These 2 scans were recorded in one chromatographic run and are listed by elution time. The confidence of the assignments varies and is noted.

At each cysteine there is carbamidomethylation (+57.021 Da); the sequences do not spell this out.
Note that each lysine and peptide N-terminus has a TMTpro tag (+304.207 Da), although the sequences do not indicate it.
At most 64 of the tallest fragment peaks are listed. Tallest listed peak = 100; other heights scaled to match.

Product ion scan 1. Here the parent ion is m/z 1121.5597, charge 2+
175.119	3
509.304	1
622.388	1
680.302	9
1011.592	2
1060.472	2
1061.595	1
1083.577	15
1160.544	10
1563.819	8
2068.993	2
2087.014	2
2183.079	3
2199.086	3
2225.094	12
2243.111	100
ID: GFIGPGIDVPAPDMSTGER plus a sodium ion in place of a proton (+21.982 Da), site not determined - 40%
Fragment ions: 175.119 = y1+, 509.304 = b2+, 622.388 = b3+, 680.302 = y6+, 1060.472 = y10+, 1083.577 = b8+

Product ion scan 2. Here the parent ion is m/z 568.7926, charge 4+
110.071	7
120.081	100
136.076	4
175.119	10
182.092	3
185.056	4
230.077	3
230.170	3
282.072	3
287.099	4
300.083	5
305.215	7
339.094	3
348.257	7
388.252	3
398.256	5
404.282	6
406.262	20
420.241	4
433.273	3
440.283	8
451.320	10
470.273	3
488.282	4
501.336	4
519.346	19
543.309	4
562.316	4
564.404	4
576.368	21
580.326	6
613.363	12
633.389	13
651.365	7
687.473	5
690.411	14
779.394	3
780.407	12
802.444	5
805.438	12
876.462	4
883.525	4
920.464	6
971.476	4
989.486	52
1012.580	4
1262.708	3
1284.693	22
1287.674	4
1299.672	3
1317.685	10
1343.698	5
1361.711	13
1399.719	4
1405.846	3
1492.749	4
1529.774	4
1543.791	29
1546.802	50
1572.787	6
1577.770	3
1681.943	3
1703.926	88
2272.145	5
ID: unidentified

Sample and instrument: Sample origin: Rattus norvegicus. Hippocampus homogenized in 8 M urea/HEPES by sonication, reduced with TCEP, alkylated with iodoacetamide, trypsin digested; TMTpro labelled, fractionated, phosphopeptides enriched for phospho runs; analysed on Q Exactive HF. Conditions of this sample: material: hippocampus; time: aged (70 weeks old at start); tmt mix: ethanol gavage and water gavage rats; fraction: 1. The protease used was trypsin. Instrument used: Q Exactive HF.